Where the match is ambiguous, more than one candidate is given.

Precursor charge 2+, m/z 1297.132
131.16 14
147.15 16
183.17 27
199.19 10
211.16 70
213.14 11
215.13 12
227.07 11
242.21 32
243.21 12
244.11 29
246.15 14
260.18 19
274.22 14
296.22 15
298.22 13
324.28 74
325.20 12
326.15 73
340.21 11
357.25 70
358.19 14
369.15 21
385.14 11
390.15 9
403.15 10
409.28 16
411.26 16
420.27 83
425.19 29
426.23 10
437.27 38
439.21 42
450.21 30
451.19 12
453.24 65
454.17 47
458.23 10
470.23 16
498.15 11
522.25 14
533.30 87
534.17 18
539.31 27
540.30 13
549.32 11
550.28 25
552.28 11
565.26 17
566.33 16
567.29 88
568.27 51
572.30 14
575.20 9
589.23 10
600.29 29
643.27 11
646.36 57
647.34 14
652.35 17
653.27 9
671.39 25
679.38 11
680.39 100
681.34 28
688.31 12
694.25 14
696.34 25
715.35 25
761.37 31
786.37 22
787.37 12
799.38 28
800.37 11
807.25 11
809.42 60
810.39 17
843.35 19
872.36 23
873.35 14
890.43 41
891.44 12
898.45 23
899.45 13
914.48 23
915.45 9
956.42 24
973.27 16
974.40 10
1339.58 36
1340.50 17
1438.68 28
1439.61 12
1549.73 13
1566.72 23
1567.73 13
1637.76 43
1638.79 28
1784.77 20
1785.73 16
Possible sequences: {"IQDPLIEFAQVC(+57.02)SSDEDILC(+57.02)LK": 0.99}
Mods: carbamidomethylation on C12 and carbamidomethylation on C20
Elemental formula: C112H181N27O39S2
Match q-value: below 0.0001
From protein: Transcription elongation factor SPT6 (Supt6h, Q62383)
Position in protein: 920-941
Organism: Mus musculus
Measured neutral mass: 2592.249 Da
Order not fixed by the main ion series: I1-D3, P4-L5, C12-D15
Annotation: 680.39 (b6), 567.29 (b5), 533.30 (y4), 420.27 (y3), 357.25 (b3), 809.42 (b7), 646.36 (y5), 1637.76 (y14), 890.43 (y7), 437.27 (b4-NH3), 1339.58 (y11), 242.21 (b2 or y2-H2O), 761.37 (y6), 681.34 (b6 isotope), 1438.68 (y12), 1638.79 (y14 isotope), 539.31 (a5), 550.28 (b5-NH3), 956.42 (b8), 1566.72 (y13), 1784.77 (y15), 260.18 (y2), 534.17 (y4 isotope), 1340.50 (y11 isotope), 810.39 (b7 isotope), 652.35 (a6), 147.15 (y1), 1785.73 (y15 isotope), 647.34 (y5 isotope), 358.19 (b3 isotope), 1567.73 (y13 isotope), 1439.61 (y12 isotope), 891.44 (y7 isotope), 340.21 (b3-NH3), 549.32 (b5-H2O), 403.15 (y3-NH3)

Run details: The sample was sourced from Mus musculus. Enzymatic digestion was performed using trypsin. Fragmentation technique: HCD. Expect fragment mass errors of up to 0.5 m/z.